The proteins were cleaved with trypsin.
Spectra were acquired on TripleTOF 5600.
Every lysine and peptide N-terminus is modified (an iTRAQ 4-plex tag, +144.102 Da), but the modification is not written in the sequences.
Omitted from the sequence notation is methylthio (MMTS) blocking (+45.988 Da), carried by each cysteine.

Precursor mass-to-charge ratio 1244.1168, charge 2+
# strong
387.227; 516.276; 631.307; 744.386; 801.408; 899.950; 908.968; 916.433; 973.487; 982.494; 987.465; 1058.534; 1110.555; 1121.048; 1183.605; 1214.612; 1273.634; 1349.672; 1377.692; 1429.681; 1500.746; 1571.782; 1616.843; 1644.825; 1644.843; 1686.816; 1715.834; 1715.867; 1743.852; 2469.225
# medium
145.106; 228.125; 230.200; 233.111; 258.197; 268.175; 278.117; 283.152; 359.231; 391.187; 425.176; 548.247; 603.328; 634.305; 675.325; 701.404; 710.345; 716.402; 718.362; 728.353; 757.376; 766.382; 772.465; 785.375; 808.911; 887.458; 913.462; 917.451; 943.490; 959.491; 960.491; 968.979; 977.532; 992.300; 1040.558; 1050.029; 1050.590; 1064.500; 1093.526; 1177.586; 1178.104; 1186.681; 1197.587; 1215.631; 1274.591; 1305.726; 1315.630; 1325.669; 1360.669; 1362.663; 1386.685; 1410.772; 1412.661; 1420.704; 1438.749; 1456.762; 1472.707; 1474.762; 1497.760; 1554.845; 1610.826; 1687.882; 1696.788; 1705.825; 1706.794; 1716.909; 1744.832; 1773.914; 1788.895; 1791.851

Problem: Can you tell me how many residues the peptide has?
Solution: 21 residues in total.

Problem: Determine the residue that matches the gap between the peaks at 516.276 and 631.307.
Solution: Taking the difference yields 115.031, in agreement with aspartate (D), residue mass 115.027.

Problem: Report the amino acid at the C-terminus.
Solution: D, aspartate.

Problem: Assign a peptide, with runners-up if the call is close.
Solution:
1. IEEDLGDAARYPGLATFYNLD (99%)

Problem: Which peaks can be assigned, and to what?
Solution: 230.200 a1, 258.197 b1, 516.276 b3, 631.307 b4, 744.386 b5, 757.376 b13-H2O(2+), 766.382 b13(2+), 801.408 b6, 899.950 b16-H2O(2+), 908.968 b16(2+), 916.433 b7, 973.487 b17-H2O(2+), 982.494 b17(2+), 987.465 b8, 1093.526 y10-NH3, 1110.555 y10, 1121.048 b19(2+), 1177.586 b20(2+), 1197.587 b10-NH3, 1214.612 b10, 1273.634 y11, 1349.672 a11, 1360.669 b11-NH3, 1377.692 b11, 1412.661 y12-NH3, 1500.746 y13, 1571.782 y14, 1616.843 a14, 1644.843 b14, 1686.816 y15, 1687.882 a15, 1715.867 b15, 1743.852 y16

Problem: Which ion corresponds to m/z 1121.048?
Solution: That peak, m/z 1121.048, is b19(2+): the first 19 residues (IEEDLGDAARYPGLATFYN), charge 2+.

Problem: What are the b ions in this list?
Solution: b1, b3, b4, b5, b6, b7, b8, b10, b11, b13, b14, b15, b16, b17, b19 and b20.

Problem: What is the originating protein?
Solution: Enolase (eno, B5EPM7), residues 406 to 426.